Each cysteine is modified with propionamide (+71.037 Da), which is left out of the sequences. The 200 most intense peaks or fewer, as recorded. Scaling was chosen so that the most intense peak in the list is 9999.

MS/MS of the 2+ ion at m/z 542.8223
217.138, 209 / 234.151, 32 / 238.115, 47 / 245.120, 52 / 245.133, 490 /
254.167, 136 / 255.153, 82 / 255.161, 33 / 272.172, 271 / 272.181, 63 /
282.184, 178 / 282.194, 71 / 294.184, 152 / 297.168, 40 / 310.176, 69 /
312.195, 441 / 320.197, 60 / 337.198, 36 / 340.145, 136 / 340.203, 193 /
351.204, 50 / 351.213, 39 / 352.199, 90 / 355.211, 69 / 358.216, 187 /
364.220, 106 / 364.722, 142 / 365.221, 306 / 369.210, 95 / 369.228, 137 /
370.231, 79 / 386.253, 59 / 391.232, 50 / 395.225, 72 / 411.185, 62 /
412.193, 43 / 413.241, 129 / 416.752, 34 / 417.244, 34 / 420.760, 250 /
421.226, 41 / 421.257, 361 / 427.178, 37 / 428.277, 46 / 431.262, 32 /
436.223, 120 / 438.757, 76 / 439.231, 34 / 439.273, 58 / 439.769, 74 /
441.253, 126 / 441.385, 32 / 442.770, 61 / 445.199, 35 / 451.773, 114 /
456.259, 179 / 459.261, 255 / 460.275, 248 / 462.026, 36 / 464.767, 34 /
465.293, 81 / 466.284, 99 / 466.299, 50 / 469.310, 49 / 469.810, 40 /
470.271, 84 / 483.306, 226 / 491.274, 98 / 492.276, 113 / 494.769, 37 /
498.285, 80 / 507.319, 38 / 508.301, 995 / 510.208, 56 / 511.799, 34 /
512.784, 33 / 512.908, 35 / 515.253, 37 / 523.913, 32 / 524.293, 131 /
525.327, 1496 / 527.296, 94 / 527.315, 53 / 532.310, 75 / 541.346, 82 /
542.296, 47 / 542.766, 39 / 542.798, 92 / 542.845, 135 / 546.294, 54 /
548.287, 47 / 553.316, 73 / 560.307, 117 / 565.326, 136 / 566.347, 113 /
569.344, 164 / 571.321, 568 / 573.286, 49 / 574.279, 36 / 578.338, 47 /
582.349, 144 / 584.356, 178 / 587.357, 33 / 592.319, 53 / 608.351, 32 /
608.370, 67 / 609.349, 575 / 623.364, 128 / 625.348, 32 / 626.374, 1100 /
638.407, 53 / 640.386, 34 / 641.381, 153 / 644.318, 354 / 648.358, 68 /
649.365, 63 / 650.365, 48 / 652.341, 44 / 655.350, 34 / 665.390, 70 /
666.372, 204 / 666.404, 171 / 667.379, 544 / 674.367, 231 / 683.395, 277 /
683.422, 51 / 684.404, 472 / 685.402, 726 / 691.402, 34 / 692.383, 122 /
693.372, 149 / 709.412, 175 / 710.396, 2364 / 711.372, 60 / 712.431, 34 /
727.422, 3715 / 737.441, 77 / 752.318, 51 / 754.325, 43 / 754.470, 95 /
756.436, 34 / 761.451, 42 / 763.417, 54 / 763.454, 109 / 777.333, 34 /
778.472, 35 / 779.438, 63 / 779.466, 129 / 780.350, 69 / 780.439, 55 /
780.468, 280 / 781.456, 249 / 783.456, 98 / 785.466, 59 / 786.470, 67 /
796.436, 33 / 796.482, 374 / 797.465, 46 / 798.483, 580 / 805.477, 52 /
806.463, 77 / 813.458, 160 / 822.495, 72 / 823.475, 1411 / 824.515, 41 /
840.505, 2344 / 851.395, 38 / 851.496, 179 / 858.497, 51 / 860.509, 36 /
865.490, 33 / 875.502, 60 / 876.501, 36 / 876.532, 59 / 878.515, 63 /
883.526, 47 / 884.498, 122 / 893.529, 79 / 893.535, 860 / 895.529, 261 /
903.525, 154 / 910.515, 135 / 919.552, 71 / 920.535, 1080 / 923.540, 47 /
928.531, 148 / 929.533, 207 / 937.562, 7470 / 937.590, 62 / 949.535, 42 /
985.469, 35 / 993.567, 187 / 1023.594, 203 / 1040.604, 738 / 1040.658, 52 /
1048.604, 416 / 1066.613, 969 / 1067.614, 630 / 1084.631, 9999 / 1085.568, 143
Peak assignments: y2 272.172; b3-H2O 340.203; internal PRP 351.213; y6-H2O++ 355.211; b3 358.216; y6++ 364.220; internal PITT 413.241; y7++ 420.760; y3 428.277; b4-H2O 441.253; internal TTPR 456.259; b4 459.261; y8-H2O++ 460.275; y4-H2O 507.319; y4-NH3 508.301; y4 525.327; a5 532.310; b5 560.307; y5-H2O 608.370; y5-NH3 609.349; y5 626.374; y6-H2O 709.412; y6-NH3 710.396; y6 727.422; a7 785.466; b7-NH3 796.436; b7 813.458; y7-H2O 822.495; y7-NH3 823.475; y7 840.505; b8 910.515; y8-H2O 919.552; y8-NH3 920.535; y8 937.562; parent 1084.631
Rank 1: FPITTPRPR (0.99)
Elemental formula: C50H81N15O12; Mass error: +10.3 ppm; Share of listed intensity explained: 63%; Cleavages seen: 8 of 8; Protein: Hyaluronan and proteoglycan link protein 2 (HAPLN2, Q9GZV7); Protein positions: 302-310; Organism: Homo sapiens; Precursor neutral mass: 1083.630 Da; Order not shown by the fragments: none

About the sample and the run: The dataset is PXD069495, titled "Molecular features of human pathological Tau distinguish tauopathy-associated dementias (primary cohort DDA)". The biological material was derived from Homo sapiens. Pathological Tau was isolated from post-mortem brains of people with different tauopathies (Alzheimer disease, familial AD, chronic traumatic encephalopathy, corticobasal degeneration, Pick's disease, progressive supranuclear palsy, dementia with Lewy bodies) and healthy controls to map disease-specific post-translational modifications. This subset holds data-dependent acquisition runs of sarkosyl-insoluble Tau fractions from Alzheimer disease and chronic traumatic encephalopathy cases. Sample details: material: cerebral cortex; clinical group: Alzheimer disease; extract: sarkosyl-insoluble fraction. The peptides come from proteins digested with trypsin. The spectra were recorded on timsTOF Pro.